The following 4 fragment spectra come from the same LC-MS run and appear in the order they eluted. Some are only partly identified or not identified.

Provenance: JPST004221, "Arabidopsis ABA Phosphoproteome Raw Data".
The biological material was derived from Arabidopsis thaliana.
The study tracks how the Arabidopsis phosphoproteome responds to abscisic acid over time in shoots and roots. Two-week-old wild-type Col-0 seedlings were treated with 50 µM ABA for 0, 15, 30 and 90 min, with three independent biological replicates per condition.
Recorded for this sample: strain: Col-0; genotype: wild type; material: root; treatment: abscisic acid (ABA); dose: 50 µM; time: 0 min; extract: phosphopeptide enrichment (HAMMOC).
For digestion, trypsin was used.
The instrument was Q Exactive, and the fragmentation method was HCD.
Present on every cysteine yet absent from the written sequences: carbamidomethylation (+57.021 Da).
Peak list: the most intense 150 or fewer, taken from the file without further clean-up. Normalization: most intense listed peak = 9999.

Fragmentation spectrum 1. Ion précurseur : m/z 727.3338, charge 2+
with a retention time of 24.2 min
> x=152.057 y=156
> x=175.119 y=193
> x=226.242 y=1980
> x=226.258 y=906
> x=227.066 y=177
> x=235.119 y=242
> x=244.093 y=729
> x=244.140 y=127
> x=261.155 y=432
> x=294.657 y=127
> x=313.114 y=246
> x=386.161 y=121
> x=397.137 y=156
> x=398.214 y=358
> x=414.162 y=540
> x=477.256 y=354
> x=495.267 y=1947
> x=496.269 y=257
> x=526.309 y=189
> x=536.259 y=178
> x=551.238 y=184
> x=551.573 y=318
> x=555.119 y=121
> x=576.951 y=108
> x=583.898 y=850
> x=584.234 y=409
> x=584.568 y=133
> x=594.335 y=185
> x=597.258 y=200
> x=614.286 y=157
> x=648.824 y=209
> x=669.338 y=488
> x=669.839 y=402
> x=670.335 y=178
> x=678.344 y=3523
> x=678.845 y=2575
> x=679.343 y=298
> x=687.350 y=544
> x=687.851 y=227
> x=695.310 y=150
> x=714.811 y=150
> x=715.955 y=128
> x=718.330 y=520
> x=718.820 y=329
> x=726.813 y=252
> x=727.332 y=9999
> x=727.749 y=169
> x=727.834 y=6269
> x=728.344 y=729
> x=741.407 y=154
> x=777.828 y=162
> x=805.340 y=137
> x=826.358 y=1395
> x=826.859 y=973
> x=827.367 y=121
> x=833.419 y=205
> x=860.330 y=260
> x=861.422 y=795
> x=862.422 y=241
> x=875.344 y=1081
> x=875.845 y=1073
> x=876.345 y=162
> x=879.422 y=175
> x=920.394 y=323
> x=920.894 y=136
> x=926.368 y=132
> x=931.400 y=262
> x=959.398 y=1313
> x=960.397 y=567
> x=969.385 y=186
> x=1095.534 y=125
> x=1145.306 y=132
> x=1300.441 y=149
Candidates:
- SRS[Phospho]TSNFVPHGGK - tentative
- SRSTS[Phospho]NFVPHGGK - doubtful
- SRST[Phospho]SNFVPHGGK - doubtful
- S[Phospho]RSTSNFVPHGGK - doubtful
Marked peaks, taking the likeliest candidate:
  727.332 prec^2
  727.834 prec^2 M+1
  678.344 prec-H3PO4^2
  678.845 prec-H3PO4^2 M+1
  495.267 y5
  959.398 b8
  861.422 b8-H3PO4
  960.397 b8 M+1
  718.330 prec-H2O^2
  261.155 y3
  398.214 y4
  718.820 prec-NH3^2
  679.343 prec-H3PO4^2 M+2
  931.400 a8
  860.330 b7
  496.269 y5 M+1
  235.119 PH internal
  862.422 b8-H3PO4 M+1
  597.258 b10^2
  594.335 y6
  741.407 y7
  244.140 b2
  1095.534 b10-H3PO4

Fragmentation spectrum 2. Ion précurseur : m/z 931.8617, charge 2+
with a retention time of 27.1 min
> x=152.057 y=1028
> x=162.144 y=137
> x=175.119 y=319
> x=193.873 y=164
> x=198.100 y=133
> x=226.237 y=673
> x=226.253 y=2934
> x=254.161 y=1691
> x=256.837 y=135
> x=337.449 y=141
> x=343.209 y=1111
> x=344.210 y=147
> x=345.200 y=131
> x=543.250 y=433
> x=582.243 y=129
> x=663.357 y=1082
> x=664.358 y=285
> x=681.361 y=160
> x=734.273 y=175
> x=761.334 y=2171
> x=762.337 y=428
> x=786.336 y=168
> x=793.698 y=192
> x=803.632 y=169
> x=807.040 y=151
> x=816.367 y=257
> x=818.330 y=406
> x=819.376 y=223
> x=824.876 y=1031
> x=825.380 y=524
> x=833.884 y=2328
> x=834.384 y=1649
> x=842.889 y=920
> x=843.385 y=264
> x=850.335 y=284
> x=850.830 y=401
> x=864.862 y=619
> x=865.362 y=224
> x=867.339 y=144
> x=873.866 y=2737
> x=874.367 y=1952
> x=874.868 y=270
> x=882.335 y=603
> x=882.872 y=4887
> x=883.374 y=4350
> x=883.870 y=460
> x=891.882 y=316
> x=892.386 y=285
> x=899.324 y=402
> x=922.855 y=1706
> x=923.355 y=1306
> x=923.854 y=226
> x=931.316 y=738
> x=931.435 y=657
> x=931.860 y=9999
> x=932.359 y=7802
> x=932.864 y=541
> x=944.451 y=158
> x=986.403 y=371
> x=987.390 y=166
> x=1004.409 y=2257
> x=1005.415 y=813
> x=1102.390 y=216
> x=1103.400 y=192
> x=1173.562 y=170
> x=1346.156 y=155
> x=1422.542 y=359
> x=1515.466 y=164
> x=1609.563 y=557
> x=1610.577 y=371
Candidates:
- RPSSDS[Phospho]MSSSPPGS[Phospho]PAR - tentative
- RPSSDSMSSS[Phospho]PPGS[Phospho]PAR - doubtful
Marked peaks, taking the likeliest candidate:
  931.860 prec^2
  932.359 prec^2 M+1
  882.872 prec-H3PO4^2
  883.374 prec-H3PO4^2 M+1
  1004.409 b10-H3PO4
  761.334 y7
  922.855 prec-H2O^2
  254.161 b2
  923.355 prec-H2O^2 M+1
  343.209 y3
  663.357 y7-H3PO4
  1005.415 b10-H3PO4 M+1
  1609.563 y15
  932.864 prec^2 M+2
  883.870 prec-H3PO4^2 M+2
  543.250 b5
  762.337 y7 M+1
  1610.577 y15 M+1
  1422.542 b14-H3PO4
  175.119 y1
  664.358 y7-H3PO4 M+1
  923.854 prec-H2O^2 M+2
  1102.390 b10
  1103.400 b10 M+1
  344.210 y3 M+1

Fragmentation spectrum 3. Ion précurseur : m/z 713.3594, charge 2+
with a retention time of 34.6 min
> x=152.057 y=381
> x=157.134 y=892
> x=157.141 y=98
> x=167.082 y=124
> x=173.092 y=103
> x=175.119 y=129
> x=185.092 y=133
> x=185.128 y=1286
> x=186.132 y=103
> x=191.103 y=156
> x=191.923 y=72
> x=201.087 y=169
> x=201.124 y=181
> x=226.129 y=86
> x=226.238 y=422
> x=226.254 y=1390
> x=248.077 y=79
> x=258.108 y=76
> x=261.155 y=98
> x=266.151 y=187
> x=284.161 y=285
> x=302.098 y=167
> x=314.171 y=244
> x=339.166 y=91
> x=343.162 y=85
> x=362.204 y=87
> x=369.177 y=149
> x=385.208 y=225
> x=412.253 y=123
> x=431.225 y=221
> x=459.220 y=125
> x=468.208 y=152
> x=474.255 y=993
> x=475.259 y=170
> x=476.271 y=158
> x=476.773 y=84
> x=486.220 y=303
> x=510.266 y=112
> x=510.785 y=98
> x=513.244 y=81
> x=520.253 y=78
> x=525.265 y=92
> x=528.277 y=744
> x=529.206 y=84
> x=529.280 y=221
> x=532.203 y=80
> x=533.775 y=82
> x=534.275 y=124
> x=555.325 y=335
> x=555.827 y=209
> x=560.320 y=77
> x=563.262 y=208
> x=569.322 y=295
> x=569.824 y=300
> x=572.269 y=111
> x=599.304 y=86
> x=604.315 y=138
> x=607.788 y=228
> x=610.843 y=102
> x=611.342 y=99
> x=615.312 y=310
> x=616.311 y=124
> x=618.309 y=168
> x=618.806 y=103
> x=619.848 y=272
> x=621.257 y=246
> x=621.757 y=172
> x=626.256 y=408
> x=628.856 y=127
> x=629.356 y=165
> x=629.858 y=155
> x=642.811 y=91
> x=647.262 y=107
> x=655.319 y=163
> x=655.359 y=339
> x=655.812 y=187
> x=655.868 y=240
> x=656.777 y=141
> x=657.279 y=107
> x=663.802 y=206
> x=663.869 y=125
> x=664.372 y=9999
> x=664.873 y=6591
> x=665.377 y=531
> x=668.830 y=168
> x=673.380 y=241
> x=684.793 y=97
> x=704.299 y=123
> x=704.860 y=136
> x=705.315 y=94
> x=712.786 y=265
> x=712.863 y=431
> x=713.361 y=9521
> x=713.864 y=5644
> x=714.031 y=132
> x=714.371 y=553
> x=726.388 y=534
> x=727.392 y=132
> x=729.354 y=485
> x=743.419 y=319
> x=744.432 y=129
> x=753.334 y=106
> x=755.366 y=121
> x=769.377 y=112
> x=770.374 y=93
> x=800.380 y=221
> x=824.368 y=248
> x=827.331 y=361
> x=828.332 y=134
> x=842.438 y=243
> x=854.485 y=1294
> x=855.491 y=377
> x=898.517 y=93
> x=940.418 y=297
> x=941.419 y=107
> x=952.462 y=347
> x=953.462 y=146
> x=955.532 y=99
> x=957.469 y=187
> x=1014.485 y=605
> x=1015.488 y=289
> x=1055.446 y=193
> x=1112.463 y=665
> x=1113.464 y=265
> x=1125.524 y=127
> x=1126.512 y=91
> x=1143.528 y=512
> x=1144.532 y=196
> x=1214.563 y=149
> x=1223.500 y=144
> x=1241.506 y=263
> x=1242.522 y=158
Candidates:
- S[Phospho]RLSSAAAKPSVTA - doubtful
- SRLSS[Phospho]AAAKPSVTA - doubtful
- SRLS[Phospho]SAAAKPSVTA - doubtful
Marked peaks, taking the likeliest candidate:
  664.372 prec-H3PO4^2
  713.361 prec^2
  664.873 prec-H3PO4^2 M+1
  713.864 prec^2 M+1
  854.485 b9-H3PO4
  474.255 y5
  714.371 prec^2 M+2
  726.388 b8-H3PO4
  665.377 prec-H3PO4^2 M+2
  855.491 b9-H3PO4 M+1
  952.462 b9
  655.359 b7-H3PO4
  569.824 b12-H3PO4^2 M+1
  569.322 b12-H3PO4^2
  284.161 PSV internal
  619.848 b13-H3PO4^2
  824.368 b8
  673.380 y7
  385.208 PSVT internal
  266.151 PSV-H2O internal
  201.124 LS internal
  475.259 y5 M+1
  668.830 b13^2
  618.309 b12^2
  476.271 b10-H3PO4^2
  191.103 y2
  953.462 b9 M+1
  185.092 PS internal
  727.392 b8-H3PO4 M+1
  744.432 y8
  167.082 PS-H2O internal
  412.253 KPSV internal
  753.334 b7
  173.092 y2-H2O
  618.806 b12^2 M+1
  525.265 b10^2
  226.129 b2-H3PO4
  476.773 b10-H3PO4^2 M+1

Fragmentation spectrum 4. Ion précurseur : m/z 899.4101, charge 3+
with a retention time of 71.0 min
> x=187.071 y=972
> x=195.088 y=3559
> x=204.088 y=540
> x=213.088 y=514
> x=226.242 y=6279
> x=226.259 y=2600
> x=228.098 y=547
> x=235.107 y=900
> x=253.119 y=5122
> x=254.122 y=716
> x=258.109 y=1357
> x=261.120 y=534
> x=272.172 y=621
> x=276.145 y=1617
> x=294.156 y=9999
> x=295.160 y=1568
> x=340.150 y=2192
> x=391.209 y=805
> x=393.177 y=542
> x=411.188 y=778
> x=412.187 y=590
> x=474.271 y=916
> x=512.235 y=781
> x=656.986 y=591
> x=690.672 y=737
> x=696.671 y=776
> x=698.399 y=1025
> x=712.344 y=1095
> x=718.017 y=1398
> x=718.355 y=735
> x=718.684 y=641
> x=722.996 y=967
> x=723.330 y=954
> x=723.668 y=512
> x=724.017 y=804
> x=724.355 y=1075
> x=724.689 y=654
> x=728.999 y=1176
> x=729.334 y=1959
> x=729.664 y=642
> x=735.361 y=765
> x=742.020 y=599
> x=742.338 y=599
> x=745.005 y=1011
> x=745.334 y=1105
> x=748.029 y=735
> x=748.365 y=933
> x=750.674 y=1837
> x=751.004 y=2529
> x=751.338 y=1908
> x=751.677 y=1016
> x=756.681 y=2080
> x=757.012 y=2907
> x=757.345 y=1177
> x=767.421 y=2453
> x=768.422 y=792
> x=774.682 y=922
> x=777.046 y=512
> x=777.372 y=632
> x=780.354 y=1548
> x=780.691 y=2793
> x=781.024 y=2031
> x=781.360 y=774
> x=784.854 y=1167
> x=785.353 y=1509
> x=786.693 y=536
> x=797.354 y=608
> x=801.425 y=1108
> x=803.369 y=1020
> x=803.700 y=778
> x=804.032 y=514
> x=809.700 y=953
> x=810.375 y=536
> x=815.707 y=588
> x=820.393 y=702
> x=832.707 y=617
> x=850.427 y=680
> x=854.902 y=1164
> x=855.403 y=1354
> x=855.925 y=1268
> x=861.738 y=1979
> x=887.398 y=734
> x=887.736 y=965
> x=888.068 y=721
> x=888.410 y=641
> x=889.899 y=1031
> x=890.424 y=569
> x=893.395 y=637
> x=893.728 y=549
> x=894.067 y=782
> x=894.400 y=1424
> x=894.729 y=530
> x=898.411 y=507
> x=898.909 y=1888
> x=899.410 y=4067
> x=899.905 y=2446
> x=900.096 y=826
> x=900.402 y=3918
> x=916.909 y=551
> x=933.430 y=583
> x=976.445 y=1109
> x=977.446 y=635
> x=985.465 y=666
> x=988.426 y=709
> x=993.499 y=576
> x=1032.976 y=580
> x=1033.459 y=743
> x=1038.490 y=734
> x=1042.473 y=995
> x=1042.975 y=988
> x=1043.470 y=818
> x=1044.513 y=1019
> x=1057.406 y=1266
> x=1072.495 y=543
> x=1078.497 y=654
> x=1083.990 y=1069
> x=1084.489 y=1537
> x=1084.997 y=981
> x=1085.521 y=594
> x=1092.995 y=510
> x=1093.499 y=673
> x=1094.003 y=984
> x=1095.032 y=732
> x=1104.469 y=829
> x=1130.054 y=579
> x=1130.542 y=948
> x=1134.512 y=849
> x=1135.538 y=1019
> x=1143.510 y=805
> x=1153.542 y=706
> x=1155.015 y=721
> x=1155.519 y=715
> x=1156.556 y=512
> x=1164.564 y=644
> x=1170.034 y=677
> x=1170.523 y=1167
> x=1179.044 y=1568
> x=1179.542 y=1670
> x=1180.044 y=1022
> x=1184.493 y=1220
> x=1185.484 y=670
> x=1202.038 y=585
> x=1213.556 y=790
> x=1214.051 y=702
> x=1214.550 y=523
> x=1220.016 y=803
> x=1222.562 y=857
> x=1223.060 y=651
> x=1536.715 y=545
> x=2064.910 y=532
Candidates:
- HGVPPPLS[Phospho]PETDKTTASSSNTTASSF - confident
Marked peaks:
  294.156 b3
  253.119 y2
  899.410 prec^3
  195.088 b2
  767.421 b8-H3PO4
  340.150 y3
  1179.542 b23^2 M+1
  276.145 b3-H2O
  295.160 b3 M+1
  1179.044 b23^2
  1084.489 b21-H2O^2 M+1
  894.400 prec-H2O^3 M+3
  855.403 b16^2 M+1
  1170.523 b23-NH3^2
  854.902 b16^2
  976.445 b19-H2O^2
  1083.990 b21-H2O^2
  889.899 b17-NH3^2
  698.399 b7
  1180.044 b23^2 M+2
  803.369 y16^2
  1042.473 b20^2
  1042.975 b20^2 M+1
  1094.003 b21^2 M+2
  1084.997 b21-H2O^2 M+2
  235.107 y2-H2O
  1222.562 b24^2
  1134.512 b22-H2O^2
  1043.470 b20^2 M+2
  391.209 b4
  1143.510 b22^2
  768.422 b8-H3PO4 M+1
  1213.556 b24-H2O^2
  894.067 prec-H2O^3 M+2
  512.235 y5
  411.188 y4
  1033.459 b20-H2O^2
  254.122 y2 M+1
  988.426 y10
  1214.051 b24-H2O^2 M+1
  1170.034 b23-H2O^2
  1093.499 b21^2 M+1
  1223.060 b24^2 M+1
  893.395 prec-H2O^3
  1202.038 y23^2
  933.430 b18-NH3^2
  1130.054 b23-H3PO4^2
  893.728 prec-H2O^3 M+1
  1536.715 b14
  393.177 y4-H2O
  810.375 b15-H2O^2
  1214.550 b24-H2O^2 M+2
  1092.995 b21^2